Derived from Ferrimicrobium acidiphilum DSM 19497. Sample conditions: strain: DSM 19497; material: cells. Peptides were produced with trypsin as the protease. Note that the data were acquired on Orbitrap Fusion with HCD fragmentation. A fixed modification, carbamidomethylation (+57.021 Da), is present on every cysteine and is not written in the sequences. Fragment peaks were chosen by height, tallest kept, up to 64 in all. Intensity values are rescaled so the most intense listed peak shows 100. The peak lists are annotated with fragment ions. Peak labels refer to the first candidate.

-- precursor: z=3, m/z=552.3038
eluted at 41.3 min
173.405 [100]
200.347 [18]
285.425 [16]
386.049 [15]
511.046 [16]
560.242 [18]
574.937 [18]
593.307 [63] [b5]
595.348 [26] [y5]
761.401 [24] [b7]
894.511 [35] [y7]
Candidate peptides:
#1 HLVDQPAWITSFLK, about even, 60%
Measured neutral mass: 1653.890 Da